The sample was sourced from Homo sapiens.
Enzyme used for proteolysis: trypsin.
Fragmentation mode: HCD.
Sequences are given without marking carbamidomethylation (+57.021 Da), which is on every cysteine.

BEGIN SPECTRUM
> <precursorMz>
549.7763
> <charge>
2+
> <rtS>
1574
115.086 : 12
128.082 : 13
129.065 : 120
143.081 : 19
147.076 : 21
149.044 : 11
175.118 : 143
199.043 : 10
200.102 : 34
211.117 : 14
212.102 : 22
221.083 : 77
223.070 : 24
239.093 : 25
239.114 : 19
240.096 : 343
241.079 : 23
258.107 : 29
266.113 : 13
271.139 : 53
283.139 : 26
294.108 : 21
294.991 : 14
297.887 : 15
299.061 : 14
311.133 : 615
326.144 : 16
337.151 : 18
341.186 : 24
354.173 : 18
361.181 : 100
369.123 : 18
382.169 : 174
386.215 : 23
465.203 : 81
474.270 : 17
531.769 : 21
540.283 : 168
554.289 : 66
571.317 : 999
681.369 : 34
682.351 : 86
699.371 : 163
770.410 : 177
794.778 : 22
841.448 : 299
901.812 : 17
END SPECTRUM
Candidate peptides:
  Q(+0.98)QAAQPLGER: 80%
  QQ(+0.98)AAQPLGER: 15%
Source protein: Ethanolamine-phosphate cytidylyltransferase (PCYT2, Q99447) | Protein's organism: Homo sapiens
Peaks accounted for (top candidate):
* 115.09 = int. AA-28
* 143.08 = int. AA
* 175.12 = y1
* 200.10 = int. QA
* 240.10 = b2-18
* 241.08 = b2-17
* 258.11 = b2
* 271.14 = int. QAA
* 311.13 = b3-18
* 341.19 = y6-18^2+
* 361.18 = y3
* 382.17 = b4-18
* 554.29 = y5-17
* 571.32 = y5
* 681.37 = y6-18
* 682.35 = y6-17
* 699.37 = y6
* 770.41 = y7
* 841.45 = y8